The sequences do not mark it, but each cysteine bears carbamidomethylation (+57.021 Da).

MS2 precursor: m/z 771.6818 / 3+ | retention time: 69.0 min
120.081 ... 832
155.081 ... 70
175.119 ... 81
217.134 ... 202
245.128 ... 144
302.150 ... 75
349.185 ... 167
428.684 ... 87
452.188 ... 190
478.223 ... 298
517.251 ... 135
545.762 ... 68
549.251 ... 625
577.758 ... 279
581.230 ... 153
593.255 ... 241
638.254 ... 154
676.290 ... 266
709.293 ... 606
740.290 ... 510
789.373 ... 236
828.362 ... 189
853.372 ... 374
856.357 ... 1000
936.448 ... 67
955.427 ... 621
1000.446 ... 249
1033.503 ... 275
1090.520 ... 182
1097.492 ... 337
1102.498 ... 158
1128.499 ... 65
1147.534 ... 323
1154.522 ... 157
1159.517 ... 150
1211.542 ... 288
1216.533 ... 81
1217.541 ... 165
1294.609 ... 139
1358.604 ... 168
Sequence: ADHGAEGAFVFGGPFLM(ox)DESSR 0.99
Molecular formula: C101H145N27O34S
Theoretical neutral mass: 2312.0168 Da
Mass error: +2.9 ppm
Share of listed intensity explained: 93%
Protein: Carboxylesterase 3 (CES3, Q6UWW8)
Residues: 458-479
Measured neutral mass: 2312.024 Da
Order taken from the database: A1-A5
Marked peaks:
  120.081 Imm-F
  155.081 internal GP
  175.119 y1
  245.128 y2-NH3
  302.150 internal GPF
  349.185 y3
  428.684 b9^2
  452.188 b5
  478.223 y4
  517.251 y9-CH4SO^2
  545.762 y10-CH4SO^2
  549.251 y9^2
  577.758 y10^2
  581.230 b6
  593.255 y5
  638.254 b7
  676.290 y6-CH4SO
  709.293 b8
  740.290 y6
  789.373 y7-CH4SO
  828.362 a9
  853.372 y7
  856.357 b9
  936.448 y8-CH4SO
  955.427 b10
  1000.446 y8
  1090.520 y10-CH4SO
  1097.492 y9
  1102.498 b11
  1147.534 y11-CH4SO
  1154.522 y10
  1159.517 b12
  1211.542 y11
  1216.533 b13
  1294.609 y12-CH4SO
  1358.604 y12

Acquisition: The origin of the sample is Homo sapiens. Proteolytic enzyme: trypsin. Ions fragmented via HCD.